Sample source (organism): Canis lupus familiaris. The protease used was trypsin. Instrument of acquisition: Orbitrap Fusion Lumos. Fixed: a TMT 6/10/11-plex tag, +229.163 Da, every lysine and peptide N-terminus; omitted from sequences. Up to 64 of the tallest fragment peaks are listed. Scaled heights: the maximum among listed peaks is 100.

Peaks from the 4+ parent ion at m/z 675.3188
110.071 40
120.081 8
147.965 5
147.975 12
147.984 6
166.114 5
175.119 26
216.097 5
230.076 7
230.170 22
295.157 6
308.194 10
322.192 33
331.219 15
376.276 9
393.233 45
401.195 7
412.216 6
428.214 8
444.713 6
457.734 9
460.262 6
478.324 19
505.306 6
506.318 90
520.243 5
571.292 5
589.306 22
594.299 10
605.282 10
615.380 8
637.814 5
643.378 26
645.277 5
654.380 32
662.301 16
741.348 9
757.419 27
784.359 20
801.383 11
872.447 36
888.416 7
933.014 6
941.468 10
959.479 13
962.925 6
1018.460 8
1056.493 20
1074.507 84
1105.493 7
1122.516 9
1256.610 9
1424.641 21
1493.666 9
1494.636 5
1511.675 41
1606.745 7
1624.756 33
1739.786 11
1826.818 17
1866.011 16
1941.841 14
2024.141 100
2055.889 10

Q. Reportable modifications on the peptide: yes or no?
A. Modifications to report: none.

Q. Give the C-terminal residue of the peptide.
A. That is arginine (R).

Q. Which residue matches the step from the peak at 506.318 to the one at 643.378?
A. gap=137.060; residue=histidine (H); residue mass=137.059

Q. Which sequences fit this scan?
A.
1. YIHNDSDLSTNSSFSPDEERR (confidence 0.99)

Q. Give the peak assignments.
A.
mz,ion
175.119,y1 +R
331.219,y2 +R
166.114,y2²⁺
460.262,y3 +E
589.306,y4 +E
295.157,y4²⁺
801.383,y6 +PD
401.195,y6²⁺
888.416,y7 +S
444.713,y7²⁺
1122.516,y9 +SF
605.282,y10²⁺ +S
662.301,y11²⁺ +N
1424.641,y12 +T
1511.675,y13 +S
1624.756,y14 +L
1739.786,y15 +D
1826.818,y16 +S
1941.841,y17 +D
2055.889,y18 +N
393.233,b1 +Y
506.318,b2 +I
643.378,b3 +H
322.192,b3²⁺
757.419,b4 +N
872.447,b5 +D
959.479,b6 +S
1074.507,b7 +D
594.299,b8²⁺ +L
637.814,b9²⁺ +S
571.292,y4-H2O
784.359,y6-NH3
1018.460,y8-NH3
1105.493,y9-NH3
1493.666,y13-H2O
1494.636,y13-NH3
1606.745,y14-H2O
428.214,b5-NH3²⁺
941.468,b6-H2O
1056.493,b7-H2O
1256.610,b9-H2O
478.324,a2
615.380,a3
216.097,TN internal
230.076,ND internal
110.071,immonium H
120.081,immonium F
230.170,tag ion

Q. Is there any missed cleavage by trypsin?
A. 1, namely after R20.